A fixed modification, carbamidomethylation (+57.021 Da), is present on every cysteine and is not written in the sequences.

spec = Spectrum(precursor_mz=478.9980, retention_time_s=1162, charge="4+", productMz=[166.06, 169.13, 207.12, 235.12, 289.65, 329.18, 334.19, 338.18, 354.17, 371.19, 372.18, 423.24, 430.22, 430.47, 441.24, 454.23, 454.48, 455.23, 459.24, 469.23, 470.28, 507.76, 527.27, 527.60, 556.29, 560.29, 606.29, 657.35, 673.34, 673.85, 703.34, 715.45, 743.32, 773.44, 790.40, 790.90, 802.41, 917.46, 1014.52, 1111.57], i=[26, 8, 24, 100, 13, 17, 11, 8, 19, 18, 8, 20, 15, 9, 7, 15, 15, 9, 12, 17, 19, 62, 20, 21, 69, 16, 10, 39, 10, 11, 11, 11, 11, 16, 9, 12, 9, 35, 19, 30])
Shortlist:
  VPHPHPHPPPYPHFTR [very strong, 99%]
Modifications: none; Formula: C92H125N27O19; Calculated mass: 1911.9645 Da; Bond coverage: 9 of 15; Taxon: Homo sapiens
Ions assigned: 423.24 [y3]; 560.29 [y4]; 657.35 [y5]; 329.18 [y5²⁺]; 917.46 [y7]; 459.24 [y7²⁺]; 1014.52 [y8]; 507.76 [y8²⁺]; 1111.57 [y9]; 556.29 [y9²⁺]; 371.19 [y9³⁺]; 673.34 [y11²⁺]; 790.40 [y13²⁺]; 527.27 [y13³⁺]; 454.23 [y15⁴⁺]; 334.19 [b3]; 802.41 [b7]; 169.13 [a2]; 207.12 [internal PH-CO]; 235.12 [internal PH]; 372.18 [internal HPH]; 455.23 [internal PPPY]; 469.23 [internal PHPH]; 703.34 [internal PHPHPH]; 454.48 [y15⁴⁺+i]; 527.60 [y13³⁺+i]; 673.85 [y11²⁺+i]; 790.90 [y13²⁺+i]

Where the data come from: Derived from Homo sapiens. Sample conditions: strain: JVM2; material: nuclear protein extract; genotype: BioID2 only (control); treatment: doxycycline 0.1 ug/mL and biotin 50 uM; time: 24 h; extract: streptavidin pull-down of biotinylated proteins. Proteins were cut into peptides with trypsin. The instrument was Orbitrap Fusion Lumos, and the fragmentation method was HCD.